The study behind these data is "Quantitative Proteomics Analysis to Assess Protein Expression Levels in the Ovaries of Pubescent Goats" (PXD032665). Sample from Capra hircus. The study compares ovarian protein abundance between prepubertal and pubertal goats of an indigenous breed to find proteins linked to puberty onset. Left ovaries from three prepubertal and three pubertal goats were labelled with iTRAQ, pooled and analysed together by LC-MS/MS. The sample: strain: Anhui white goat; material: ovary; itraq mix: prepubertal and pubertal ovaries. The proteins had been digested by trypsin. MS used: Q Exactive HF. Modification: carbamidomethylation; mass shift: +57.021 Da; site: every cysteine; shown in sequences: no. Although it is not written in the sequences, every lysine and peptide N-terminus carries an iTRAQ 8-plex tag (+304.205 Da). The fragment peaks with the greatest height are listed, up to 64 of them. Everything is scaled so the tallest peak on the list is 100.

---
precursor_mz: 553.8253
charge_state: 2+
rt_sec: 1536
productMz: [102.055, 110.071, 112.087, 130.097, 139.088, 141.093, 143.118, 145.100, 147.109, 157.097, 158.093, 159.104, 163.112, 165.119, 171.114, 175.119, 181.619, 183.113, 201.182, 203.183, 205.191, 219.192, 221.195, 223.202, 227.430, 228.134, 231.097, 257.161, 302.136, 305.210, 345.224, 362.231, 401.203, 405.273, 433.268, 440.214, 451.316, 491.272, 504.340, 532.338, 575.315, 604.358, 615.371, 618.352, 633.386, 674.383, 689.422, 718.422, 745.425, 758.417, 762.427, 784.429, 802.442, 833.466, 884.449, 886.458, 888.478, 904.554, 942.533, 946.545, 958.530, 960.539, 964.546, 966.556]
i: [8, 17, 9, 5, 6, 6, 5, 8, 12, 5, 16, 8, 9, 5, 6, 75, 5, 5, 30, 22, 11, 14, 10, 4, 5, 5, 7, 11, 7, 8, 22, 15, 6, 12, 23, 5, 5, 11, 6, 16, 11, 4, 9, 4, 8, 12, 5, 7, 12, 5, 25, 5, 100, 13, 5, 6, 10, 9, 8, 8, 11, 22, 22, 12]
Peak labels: 102.06 E immonium | 112.09 R-NH3 immonium | 158.09 y1-NH3+ | 175.12 y1+ | 257.16 y2-NH3+ | 302.14 int(TEA) | 305.21 cleaved tag | 345.22 y3+ | 362.23 b1+ | 401.20 int(AVTE) | 405.27 a2+ | 433.27 b2+ | 504.34 a3+ | 532.34 b3+ | 575.32 y5+ | 615.37 b4-H2O+ | 633.39 b4+ | 674.38 y6+ | 745.43 y7+ | 762.43 b5+ | 833.47 b6+
Best hit: GAVTEAVR
How sure: 99%
Mods: only the fixed ones
Molecular formula: C40[13C]7H83N14[15N]O15
Theoretical neutral mass: 1105.6398 Da
Share of listed intensity explained: 41%
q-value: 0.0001
Precursor neutral mass: 1105.636 Da